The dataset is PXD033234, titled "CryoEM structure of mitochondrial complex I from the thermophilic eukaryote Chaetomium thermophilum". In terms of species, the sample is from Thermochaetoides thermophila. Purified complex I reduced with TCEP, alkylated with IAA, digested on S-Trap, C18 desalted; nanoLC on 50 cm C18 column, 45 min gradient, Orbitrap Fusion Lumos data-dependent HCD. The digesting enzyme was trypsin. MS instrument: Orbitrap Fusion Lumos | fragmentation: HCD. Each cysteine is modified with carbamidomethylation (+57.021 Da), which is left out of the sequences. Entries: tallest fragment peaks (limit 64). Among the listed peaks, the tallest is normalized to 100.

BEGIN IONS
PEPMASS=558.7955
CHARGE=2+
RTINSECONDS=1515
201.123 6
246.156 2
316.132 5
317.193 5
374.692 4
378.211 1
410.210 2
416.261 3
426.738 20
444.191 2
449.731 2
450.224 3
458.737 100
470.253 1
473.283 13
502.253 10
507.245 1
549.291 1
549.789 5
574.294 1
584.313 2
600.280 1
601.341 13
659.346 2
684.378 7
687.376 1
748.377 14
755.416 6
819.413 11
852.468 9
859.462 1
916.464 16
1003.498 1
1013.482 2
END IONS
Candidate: LSPAM(ox)QGVAAR (99%)
Modified residues: oxidation on M5; Molecular formula: C46H81N15O15S; Precursor error: +0.6 ppm; Share of listed intensity explained: 96%; Bonds covered: 9 of 10; Protein: NADH-ubiquinone oxidoreductase-like protein (CTHT_0011100, G0S0S8); Residues: 131-141; Species: Chaetomium thermophilum; Residues the ladder does not order: A10-R11
Peak assignments: 246.156 -> y2, 317.193 -> y3, 416.261 -> y4, 473.283 -> y5, 601.341 -> y6, 748.377 -> y7, 374.692 -> y7(2+), 819.413 -> y8, 410.210 -> y8(2+), 916.464 -> y9, 458.737 -> y9(2+), 1003.498 -> y10, 502.253 -> y10(2+), 201.123 -> b2, 584.313 -> y6-NH3, 684.378 -> y7-CH4SO, 755.416 -> y8-CH4SO, 378.211 -> y8-CH4SO(2+), 852.468 -> y9-CH4SO, 426.738 -> y9-CH4SO(2+), 450.224 -> y9-NH3(2+), 470.253 -> y10-CH4SO(2+), 549.789 -> precursor-H2O(2+), 316.132 -> int PAM(ox), 444.191 -> int PAM(ox)Q, 600.280 -> int PAM(ox)QGV